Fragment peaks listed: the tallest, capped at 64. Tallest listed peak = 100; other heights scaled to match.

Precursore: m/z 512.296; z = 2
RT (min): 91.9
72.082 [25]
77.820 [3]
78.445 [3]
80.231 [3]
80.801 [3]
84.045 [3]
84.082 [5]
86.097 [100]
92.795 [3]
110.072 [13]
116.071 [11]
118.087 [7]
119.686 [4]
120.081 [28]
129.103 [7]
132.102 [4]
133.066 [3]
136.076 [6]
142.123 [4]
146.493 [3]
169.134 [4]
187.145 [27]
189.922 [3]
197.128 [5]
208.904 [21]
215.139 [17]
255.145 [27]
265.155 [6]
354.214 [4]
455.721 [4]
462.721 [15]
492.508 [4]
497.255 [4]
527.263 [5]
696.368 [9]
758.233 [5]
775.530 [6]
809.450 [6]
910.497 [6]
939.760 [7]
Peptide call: ITINDIVHV
Probability: 0.99
Alternatives: none
PTMs: none | Chemical formula: C46H78N12O14 | Bond coverage: 6 of 8 | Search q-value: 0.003 | Protein: ATP-dependent RNA helicase DHX30 (DHX30, Q7L2E3) | Position in protein: 738-746 | Taxon: Homo sapiens
Annotation:
m/z 72.082: imm. V
m/z 86.097: imm. L/I
m/z 110.072: imm. H
m/z 118.087: y1
m/z 187.145: a2
m/z 197.128: b2-18
m/z 215.139: b2
m/z 255.145: y2
m/z 354.214: y3
m/z 696.368: y6
m/z 809.450: y7
m/z 910.497: y8

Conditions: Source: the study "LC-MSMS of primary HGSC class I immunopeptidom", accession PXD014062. Sample organism: Homo sapiens. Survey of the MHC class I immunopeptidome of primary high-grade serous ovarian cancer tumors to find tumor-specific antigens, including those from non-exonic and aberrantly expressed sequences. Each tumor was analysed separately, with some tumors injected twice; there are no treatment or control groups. Conditions of this sample: material: ovarian tumor tissue; clinical group: high-grade serous ovarian carcinoma; extract: MHC class I immunoprecipitated peptides (W6/32). The spectra come from peptides that were not subjected to protease digestion. The data come from Q Exactive HF.